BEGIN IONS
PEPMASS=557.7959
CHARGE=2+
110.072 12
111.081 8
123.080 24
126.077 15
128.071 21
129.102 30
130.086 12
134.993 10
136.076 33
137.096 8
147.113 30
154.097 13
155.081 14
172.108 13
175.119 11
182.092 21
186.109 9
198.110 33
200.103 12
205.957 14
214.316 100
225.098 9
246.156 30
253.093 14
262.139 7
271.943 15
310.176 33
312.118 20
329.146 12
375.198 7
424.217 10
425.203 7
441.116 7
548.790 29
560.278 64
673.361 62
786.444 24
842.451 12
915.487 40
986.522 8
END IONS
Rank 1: QAELINAEAR
Confidence in the match: secure, 99%
Alternatives: none close
Modified residues: none | Calculated monoisotopic mass: 1113.5778 Da | Precursor mass error: -0.5 ppm | Matched intensity: 44% | Bond coverage: 8 of 9 | Taxon: Synechocystis sp. | Precursor neutral mass: 1113.577 Da | Residues the ladder does not order: N6-A7
Explained peaks: [(172.108, "a2+"), (175.119, "y1+"), (182.092, "b2-H2O+"), (200.103, "b2+"), (246.156, "y2+"), (312.118, "b3-NH3+"), (329.146, "b3+"), (375.198, "y3+"), (424.217, "b4-H2O+"), (425.203, "b4-NH3+"), (548.790, "prec-H2O++"), (560.278, "y5+"), (673.361, "y6+"), (786.444, "y7+"), (915.487, "y8+"), (986.522, "y9+")]

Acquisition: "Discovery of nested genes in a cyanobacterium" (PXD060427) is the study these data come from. The origin of the sample is Synechocystis sp. PCC 6803. Sample details: strain: PCC 6803 wild type; material: cells; genotype: wild type carrying rhamnose-inducible FLAG-tagged protein plasmid; medium: CD medium, high-density cultivation; time: 24 h after rhamnose induction; extract: anti-FLAG co-immunoprecipitation eluate. Proteins were proteolysed with trypsin. The experiment used Q Exactive HF as its mass spectrometer. These are deconvoluted peaks, so an ion of higher charge, the precursor included, can appear at its 1+ m/z.